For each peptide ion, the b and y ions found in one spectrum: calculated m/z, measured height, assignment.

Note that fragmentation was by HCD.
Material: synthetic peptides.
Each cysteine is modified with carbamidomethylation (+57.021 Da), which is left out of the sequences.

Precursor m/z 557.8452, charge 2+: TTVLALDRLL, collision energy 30
#1 (132.102, 20) (y_1)
#2 (203.103, 350) (b_2)
#3 (245.186, 30) (y_2)
#4 (302.171, 240) (b_3)
#5 (401.287, 80) (y_3)
#6 (407.263, 10) (y_7^2)
#7 (415.255, 70) (b_4)
#8 (435.756, 20) (b_8^2)
#9 (456.797, 20) (y_8^2)
#10 (486.292, 40) (b_5)
#11 (516.314, 230) (y_4)
#12 (629.398, 470) (y_5)
#13 (700.435, 999) (y_6)
#14 (813.519, 869) (y_7)
#15 (870.504, 60) (b_8)
#16 (912.588, 420) (y_8)
#17 (983.588, 30) (b_9)
#18 (1013.635, 20) (y_9)

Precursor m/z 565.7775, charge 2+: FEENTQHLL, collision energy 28
#1 (132.102, 80) (y_1)
#2 (245.186, 80) (y_2)
#3 (277.118, 859) (b_2)
#4 (382.245, 300) (y_3)
#5 (406.161, 110) (b_3)
#6 (427.722, 30) (y_7^2)
#7 (443.688, 110) (b_7^2)
#8 (500.230, 120) (b_8^2)
#9 (510.303, 80) (y_4)
#10 (520.204, 20) (b_4)
#11 (611.351, 150) (y_5)
#12 (621.251, 40) (b_5)
#13 (725.394, 310) (y_6)
#14 (749.310, 30) (b_6)
#15 (854.437, 999) (y_7)
#16 (886.369, 110) (b_7)
#17 (983.479, 340) (y_8)
#18 (999.453, 40) (b_8)

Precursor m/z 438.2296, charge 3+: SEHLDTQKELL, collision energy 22
#1 (132.102, 500) (y_1)
#2 (217.082, 20) (b_2)
#3 (245.186, 50) (y_2)
#4 (291.630, 80) (b_5^2)
#5 (315.695, 10) (y_5^2)
#6 (342.153, 50) (b_6^2)
#7 (354.141, 60) (b_3)
#8 (366.219, 50) (y_6^2)
#9 (406.183, 20) (b_7^2)
#10 (467.225, 50) (b_4)
#11 (470.230, 40) (b_8^2)
#12 (502.324, 200) (y_4)
#13 (534.751, 609) (b_9^2)
#14 (548.803, 30) (y_9^2)
#15 (591.293, 999) (b_10^2)
#16 (683.299, 60) (b_6)
#17 (731.430, 20) (y_6)
#18 (811.358, 120) (b_7)
#19 (939.453, 20) (b_8)
#20 (1068.496, 30) (b_9)

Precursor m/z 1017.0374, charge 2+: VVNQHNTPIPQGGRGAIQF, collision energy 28
#1 (199.144, 30) (b_2)
#2 (294.145, 20) (y_2)
#3 (313.187, 40) (b_3)
#4 (441.246, 60) (b_4)
#5 (578.305, 200) (b_5)
#6 (691.389, 20) (y_6)
#7 (692.347, 230) (b_6)
#8 (748.410, 50) (y_7)
#9 (749.897, 40) (b_14^2)
#10 (778.408, 40) (b_15^2)
#11 (793.395, 340) (b_7)
#12 (796.918, 240) (y_15^2)
#13 (805.432, 170) (y_8)
#14 (813.927, 140) (b_16^2)
#15 (860.948, 50) (y_16^2)
#16 (870.469, 260) (b_17^2)
#17 (890.448, 30) (b_8)
#18 (917.969, 250) (y_17^2)
#19 (933.490, 30) (y_9)
#20 (934.498, 330) (b_18^2)
#21 (967.503, 70) (y_18^2)
#22 (1003.532, 430) (b_9)
#23 (1030.543, 999) (y_10)
#24 (1143.627, 20) (y_11)
#25 (1228.643, 50) (b_11)
#26 (1240.680, 529) (y_12)
#27 (1341.727, 200) (y_13)
#28 (1455.770, 190) (y_14)
#29 (1592.829, 70) (y_15)